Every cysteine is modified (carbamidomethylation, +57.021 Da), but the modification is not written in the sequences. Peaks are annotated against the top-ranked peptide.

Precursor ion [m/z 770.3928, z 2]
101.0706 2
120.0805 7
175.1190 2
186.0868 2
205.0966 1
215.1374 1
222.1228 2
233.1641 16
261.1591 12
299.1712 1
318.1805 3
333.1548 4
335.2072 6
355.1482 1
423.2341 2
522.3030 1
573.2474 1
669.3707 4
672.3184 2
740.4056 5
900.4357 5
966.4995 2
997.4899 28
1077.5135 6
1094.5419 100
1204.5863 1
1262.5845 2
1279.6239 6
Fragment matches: y1 +R 175.12, y3 +TF 423.23, y4 +V 522.30, y5 +F 669.37, y6 +A 740.41, y7 +C 900.44, y8 +P 997.49, y9 +P 1094.54, y11 +GQ 1279.62, b2 +LF 261.16, b3 +G 318.18, y9-17 1077.51, y10-18 1204.59, y11-17 1262.58, a2 233.16, internal GQ 186.09, internal FG 205.10, internal FGQ 333.15, internal PPCAF 573.25, internal PPCAFV 672.32, Imm-Q 101.07, Imm-F 120.08
Plausible peptides:
* LFGQPPCAFVTFR (prob. 99%)
Modifications: only the fixed ones | Elemental formula: C73H106N18O17S | Calculated mass: 1538.7704 Da | Share of listed intensity explained: 94% | Backbone bonds with an ion: 10 of 12 | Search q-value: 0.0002

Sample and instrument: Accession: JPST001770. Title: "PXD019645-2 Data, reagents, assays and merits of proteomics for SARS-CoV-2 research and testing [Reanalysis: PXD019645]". Proteins were proteolysed with trypsin. Measurements were performed with Orbitrap Fusion Lumos as the instrument.